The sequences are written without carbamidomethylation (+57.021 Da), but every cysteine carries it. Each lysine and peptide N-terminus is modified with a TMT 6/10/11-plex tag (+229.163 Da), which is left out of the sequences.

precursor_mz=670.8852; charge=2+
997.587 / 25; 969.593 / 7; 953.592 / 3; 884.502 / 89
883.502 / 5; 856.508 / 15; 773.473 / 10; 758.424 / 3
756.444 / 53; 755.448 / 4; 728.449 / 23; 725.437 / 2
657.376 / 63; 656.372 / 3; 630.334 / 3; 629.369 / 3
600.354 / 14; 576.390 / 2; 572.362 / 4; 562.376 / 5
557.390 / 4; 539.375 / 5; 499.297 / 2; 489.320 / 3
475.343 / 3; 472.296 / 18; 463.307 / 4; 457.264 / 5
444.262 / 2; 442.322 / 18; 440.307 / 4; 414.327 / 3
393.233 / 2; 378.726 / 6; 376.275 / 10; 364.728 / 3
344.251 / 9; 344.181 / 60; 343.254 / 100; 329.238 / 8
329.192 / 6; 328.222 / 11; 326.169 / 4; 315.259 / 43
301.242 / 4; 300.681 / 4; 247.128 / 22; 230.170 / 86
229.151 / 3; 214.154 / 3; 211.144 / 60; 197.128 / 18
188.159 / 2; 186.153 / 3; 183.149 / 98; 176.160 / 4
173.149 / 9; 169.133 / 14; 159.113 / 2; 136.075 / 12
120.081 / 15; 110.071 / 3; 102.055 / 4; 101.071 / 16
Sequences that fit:
1. LEQGVQLPLD (0.99)
PTMs: only the fixed ones; Calculated monoisotopic mass: 1339.7550 Da; Share of listed intensity explained: 77%; Source protein: BPI fold containing family A member 2 (BPIFA2, F7DU87); Protein's organism: Equus caballus; Precursor neutral mass: 1339.756 Da; Order taken from the database: L9-D10
Fragment matches: {"247.128": "y2+", "344.181": "y3+", "457.264": "y4+", "343.254": "b1+", "472.296": "b2+", "600.354": "b3+", "657.376": "b4+", "756.444": "b5+", "884.502": "b6+", "997.587": "b7+", "326.169": "y3-H2O+", "315.259": "a1+", "572.362": "a3+", "728.449": "a5+", "856.508": "a6+", "969.593": "a7+", "183.149": "int LP-CO", "211.144": "int LP", "101.071": "imm. Q", "102.055": "imm. E", "230.170": "intact tag"}

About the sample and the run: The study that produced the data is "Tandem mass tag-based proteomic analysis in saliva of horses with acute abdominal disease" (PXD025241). Sample: Equus caballus. Saliva collected by Salivette; acetone precipitation, DTT reduction, iodoacetamide alkylation, trypsin digestion, TMT 6-plex labelling with pooled internal standard; nano-LC (UltiMate 3000 RSLCnano) with Q Exactive Plus MS/MS. Sample details: material: saliva; mixed conditions: acute abdominal disease and healthy horses with pooled internal standard. Digestion: trypsin. Which instrument? Q Exactive Plus.